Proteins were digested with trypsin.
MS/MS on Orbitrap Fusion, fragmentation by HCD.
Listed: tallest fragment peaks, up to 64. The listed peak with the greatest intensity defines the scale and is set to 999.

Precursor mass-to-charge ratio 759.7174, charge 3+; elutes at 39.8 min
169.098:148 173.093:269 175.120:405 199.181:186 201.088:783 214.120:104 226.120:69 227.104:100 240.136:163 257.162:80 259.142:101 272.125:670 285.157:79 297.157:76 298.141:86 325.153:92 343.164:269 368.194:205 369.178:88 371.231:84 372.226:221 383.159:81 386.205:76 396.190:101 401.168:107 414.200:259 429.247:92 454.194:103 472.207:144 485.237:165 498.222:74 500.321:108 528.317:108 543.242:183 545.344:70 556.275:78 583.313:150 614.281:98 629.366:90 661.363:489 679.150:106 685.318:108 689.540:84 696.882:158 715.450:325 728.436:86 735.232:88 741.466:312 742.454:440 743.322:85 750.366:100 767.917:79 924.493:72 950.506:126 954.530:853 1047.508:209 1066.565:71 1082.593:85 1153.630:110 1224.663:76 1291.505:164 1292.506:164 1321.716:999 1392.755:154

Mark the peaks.
372.226 → y3 +PQK
500.321 → y4 +K
629.366 → y5 +E
728.436 → y6 +V
429.247 → y7(2+) +E
954.530 → y8 +P
1082.593 → y9 +Q
1153.630 → y10 +A
1224.663 → y11 +A
1321.716 → y12 +P
661.363 → y12(2+)
1392.755 → y13 +A
696.882 → y13(2+)
767.917 → y15(2+) +AA
201.088 → b2 +AE
272.125 → b3 +A
401.168 → b4 +E
472.207 → b5 +A
543.242 → b6 +A
614.281 → b7 +A
743.322 → b8 +E
257.162 → y2-H2O
383.159 → b4-H2O
454.194 → b5-H2O
173.093 → a2
169.098 → int(AP)
214.120 → int(AAA)
226.120 → int(QP)
227.104 → int(PE)
240.136 → int(AAP)
297.157 → int(AQP)
343.164 → int(AEAA)
368.194 → int(PAAQ)
583.313 → int(PEVEK)

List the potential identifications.
* AEAEAAAEAAAPAAQPEVEKPQK 99%

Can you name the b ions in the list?
b2, b3, b4, b5, b6, b7 and b8.

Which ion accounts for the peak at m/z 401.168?
The signal at m/z 401.168 corresponds to b4, namely the first 4 residues (AEAE), charge 1+.

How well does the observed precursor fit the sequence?
Theory gives m/z 759.7168; the error is then +0.8 ppm.